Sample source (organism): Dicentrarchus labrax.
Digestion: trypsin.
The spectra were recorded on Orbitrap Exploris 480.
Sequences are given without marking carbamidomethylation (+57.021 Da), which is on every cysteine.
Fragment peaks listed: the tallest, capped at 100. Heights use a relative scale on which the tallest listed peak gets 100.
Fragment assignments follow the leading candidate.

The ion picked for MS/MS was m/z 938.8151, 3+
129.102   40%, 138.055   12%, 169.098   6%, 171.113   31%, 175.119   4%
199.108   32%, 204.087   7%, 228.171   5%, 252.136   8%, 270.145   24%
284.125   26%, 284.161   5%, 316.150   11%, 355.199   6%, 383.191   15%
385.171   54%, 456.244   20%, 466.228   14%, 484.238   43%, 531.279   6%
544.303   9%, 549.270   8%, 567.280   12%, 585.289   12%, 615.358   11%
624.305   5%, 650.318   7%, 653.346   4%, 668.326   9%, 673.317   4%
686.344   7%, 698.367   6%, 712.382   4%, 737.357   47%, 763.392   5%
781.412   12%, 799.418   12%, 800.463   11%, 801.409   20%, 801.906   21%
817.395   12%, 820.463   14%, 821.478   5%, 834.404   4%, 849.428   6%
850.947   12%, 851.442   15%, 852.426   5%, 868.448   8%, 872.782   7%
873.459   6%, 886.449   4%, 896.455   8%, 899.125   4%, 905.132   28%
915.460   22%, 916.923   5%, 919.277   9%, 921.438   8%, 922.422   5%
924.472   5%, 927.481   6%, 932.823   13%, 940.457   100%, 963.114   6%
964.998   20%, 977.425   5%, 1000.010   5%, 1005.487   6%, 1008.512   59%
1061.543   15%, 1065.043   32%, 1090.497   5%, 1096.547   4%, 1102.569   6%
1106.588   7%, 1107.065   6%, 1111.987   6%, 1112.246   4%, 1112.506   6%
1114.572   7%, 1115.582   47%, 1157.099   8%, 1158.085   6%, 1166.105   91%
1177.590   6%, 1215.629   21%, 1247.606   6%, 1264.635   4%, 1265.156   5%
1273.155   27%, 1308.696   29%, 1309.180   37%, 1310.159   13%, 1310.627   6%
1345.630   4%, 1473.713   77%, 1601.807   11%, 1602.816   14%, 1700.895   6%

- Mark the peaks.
  129.102 is y1-H2O+, 169.098 is internal PA, 171.113 is a2+, 199.108 is b2+, 228.171 is internal VK, 252.136 is b3-H2O+, 270.145 is b3+, 284.125 is internal PAD, 316.150 is internal DVT, 355.199 is internal KPE, 383.191 is internal PADV, 385.171 is b4+, 456.244 is a5+, 466.228 is b5-H2O+, 484.238 is b5+, 531.279 is y9++, 567.280 is b6-H2O+, 585.289 is b6+, 615.358 is y5+, 624.305 is y11++, 668.326 is b7-H2O+, 686.344 is b7+, 737.357 is y13++, 781.412 is b8-H2O+, 799.418 is b8+, 800.463 is y7+, 801.409 is y14++, 801.906 is y14++ isotope, 850.947 is y15++, 851.442 is y15++ isotope, 868.448 is b9-H2O+, 872.782 is y24+++, 886.449 is b9+, 905.132 is y25+++, 915.460 is y16++, 932.823 is precursor-H2O+++, 964.998 is y17++, 1000.010 is y18-NH3++, 1008.512 is y18++, 1061.543 is y9+, 1065.043 is y19++, 1096.547 is b11-H2O+, 1106.588 is y20-H2O++, 1107.065 is y20-NH3++, 1114.572 is b11+, 1115.582 is y20++, 1157.099 is y21-H2O++, 1166.105 is y21++, 1215.629 is y22++, 1247.606 is y11+, 1264.635 is y23-NH3++, 1273.155 is y23++, 1473.713 is y13+, 1601.807 is y14+, 1602.816 is y14+ isotope, 1700.895 is y15+

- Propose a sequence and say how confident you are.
  TPADVTTLSVEVKPEADCTGKSQRPK
Conf.: 0.99